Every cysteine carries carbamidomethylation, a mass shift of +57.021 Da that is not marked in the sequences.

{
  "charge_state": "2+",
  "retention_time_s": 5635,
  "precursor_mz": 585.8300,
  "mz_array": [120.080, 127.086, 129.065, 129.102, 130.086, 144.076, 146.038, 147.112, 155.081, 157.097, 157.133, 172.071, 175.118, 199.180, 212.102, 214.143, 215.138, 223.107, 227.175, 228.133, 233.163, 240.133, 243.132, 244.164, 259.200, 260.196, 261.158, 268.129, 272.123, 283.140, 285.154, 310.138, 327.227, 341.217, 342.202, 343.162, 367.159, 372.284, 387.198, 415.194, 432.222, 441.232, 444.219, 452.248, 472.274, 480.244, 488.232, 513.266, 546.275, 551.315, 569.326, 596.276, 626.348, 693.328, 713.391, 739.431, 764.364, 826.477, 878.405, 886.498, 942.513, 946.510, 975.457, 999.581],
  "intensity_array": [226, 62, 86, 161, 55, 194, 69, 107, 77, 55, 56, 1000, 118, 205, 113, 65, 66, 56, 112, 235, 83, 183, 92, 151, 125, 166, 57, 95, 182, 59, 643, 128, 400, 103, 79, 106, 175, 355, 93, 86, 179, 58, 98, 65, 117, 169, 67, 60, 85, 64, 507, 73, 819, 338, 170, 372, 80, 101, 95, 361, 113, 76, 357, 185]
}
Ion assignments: 172.07 [b1]; 626.35 [y6]; 285.15 [b2]; 569.33 [y5]; 739.43 [y7]; 886.50 [y8]; 120.08 [Imm-F]; 144.08 [a1]; 999.58 [y9]; 432.22 [b3]; 367.16 [internal-GPPD]; 260.20 [y2]; 129.10 [y1-H2O]; 310.14 [internal-PPD]; 472.27 [y4]; 147.11 [y1]; 268.13 [b2-NH3]; 415.19 [b3-NH3]; 233.16 [internal-IF-CO]; 155.08 [internal-GP]; 551.32 [y5-H2O]; 127.09 [internal-GP-CO]; 261.16 [internal-IF]; 130.09 [y1-NH3]
Best hit: [Carbamyl]-QIFIGPPDIK - 90%
Formula: C55H87N13O15
Organism: Homo sapiens
Residues whose order the peaks leave open: P7-D8

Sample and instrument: Sample from Homo sapiens. Experimental condition: run type: fraction series; strain: HEK293; material: cells; dose: 1 mg peptide; fraction: 01. The digesting enzyme was trypsin. The fragmentation method was HCD.